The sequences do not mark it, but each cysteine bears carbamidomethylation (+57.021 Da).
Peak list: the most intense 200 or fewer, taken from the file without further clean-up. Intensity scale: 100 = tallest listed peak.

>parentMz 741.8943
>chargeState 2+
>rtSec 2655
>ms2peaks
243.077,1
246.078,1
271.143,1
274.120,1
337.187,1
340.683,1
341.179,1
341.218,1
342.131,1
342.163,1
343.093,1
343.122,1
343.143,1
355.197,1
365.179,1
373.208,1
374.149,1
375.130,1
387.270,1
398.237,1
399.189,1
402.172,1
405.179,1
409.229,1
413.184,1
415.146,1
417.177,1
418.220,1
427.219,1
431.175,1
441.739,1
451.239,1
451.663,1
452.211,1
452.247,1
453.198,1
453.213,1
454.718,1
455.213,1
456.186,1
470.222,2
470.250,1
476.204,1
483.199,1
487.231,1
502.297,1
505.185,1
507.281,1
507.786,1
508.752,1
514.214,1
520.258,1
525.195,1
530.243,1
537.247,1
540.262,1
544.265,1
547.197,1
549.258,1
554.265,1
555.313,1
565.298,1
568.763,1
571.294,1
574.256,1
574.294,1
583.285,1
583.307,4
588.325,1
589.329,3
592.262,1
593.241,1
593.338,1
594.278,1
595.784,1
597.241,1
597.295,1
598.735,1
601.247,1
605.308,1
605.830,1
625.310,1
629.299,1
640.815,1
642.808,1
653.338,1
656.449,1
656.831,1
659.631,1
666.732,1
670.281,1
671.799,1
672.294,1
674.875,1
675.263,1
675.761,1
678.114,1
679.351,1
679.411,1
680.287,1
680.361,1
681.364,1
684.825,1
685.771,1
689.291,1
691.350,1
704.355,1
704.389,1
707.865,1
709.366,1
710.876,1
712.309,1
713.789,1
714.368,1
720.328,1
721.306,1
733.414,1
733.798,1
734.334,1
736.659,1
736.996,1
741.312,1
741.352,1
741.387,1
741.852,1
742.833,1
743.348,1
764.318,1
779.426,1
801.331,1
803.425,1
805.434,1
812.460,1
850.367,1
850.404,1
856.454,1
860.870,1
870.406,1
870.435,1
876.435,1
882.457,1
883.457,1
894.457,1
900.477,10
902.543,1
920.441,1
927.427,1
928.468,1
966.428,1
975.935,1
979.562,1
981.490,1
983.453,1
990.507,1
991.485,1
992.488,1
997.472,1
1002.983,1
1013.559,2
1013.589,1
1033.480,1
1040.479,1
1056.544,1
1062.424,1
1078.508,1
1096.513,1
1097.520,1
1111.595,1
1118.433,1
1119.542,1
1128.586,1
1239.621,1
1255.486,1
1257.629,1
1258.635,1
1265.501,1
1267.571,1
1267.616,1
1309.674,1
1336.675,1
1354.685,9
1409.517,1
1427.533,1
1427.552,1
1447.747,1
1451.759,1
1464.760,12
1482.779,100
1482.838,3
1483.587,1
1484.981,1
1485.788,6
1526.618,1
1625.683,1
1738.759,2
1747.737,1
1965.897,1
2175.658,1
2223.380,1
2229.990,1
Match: KPEDLPVDSDLVR, probability 99%
Molecular formula: C64H107N17O23
Explained intensity: 74%
Bonds covered: 11 of 12
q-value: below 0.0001
What each peak is: y3 (387.270); y4 (502.297); y5 (589.329); y6 (704.355); y7 (803.425); y8 (900.477); y9 (1013.559); y9²⁺ (507.281); y10 (1128.586); y11 (1257.629); y12 (1354.685); b3 (355.197); b4 (470.222); b5 (583.307); b6 (680.361); b6²⁺ (340.683); b7 (779.426); b8 (894.457); b9 (981.490); b10 (1096.513); b11²⁺ (605.308); y8-H2O²⁺ (441.739); y11-H2O (1239.621); y12-H2O (1336.675); b3-H2O (337.187); b4-H2O (452.211); b4-NH3 (453.198); b5-H2O (565.298); b10-H2O (1078.508); a5 (555.313); precursor (1482.779); int(PED) (342.131); int(PVDS) (399.189); int(DSDL) (431.175); int(PEDL) (455.213); int(PVDSD) (514.214); y9²⁺+i (507.786); b6+i (681.364); b10+i (1097.520)

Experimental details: Digestion: trypsin. Data were collected on timsTOF Pro.